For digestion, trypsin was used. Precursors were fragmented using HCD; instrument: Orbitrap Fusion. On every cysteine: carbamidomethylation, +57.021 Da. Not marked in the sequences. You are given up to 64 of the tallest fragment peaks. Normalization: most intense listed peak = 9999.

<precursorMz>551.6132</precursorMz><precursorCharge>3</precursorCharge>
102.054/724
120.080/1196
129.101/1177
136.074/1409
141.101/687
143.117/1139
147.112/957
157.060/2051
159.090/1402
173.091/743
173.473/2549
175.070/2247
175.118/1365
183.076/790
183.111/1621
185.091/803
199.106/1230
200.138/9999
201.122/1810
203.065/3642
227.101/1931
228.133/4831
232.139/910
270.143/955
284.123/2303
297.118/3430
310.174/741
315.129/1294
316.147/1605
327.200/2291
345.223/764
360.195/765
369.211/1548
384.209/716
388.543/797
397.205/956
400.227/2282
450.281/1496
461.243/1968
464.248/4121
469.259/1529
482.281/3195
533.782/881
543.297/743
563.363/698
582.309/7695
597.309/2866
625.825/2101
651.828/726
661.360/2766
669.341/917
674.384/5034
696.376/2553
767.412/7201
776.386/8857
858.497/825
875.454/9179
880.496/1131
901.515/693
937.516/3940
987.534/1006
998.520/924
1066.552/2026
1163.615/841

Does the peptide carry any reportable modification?
Negative.

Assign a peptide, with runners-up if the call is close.
SDLSSPEGIAVDHLGR (prob. 0.99)

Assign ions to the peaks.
[(582.309, "y11^2+"), (767.412, "y7"), (937.516, "y9"), (203.065, "b2"), (482.281, "y4"), (597.309, "y5"), (696.376, "y6"), (284.123, "PEG internal"), (175.070, "a2"), (625.825, "y12^2+"), (1066.552, "y10"), (316.147, "b3"), (469.259, "y9^2+"), (175.118, "y1"), (880.496, "y8"), (397.205, "PEGI internal"), (669.341, "y13^2+"), (232.139, "y2"), (533.782, "y10^2+"), (1163.615, "y11"), (345.223, "y3"), (102.054, "immonium E"), (384.209, "y7^2+")]
Probable second peptide in the scan: EANLPLPGYK, charge 2, m/z 551.30; its peaks: y1 147.112, y2 310.174, b3 315.129, y4 464.248, y6 674.384, y8 901.515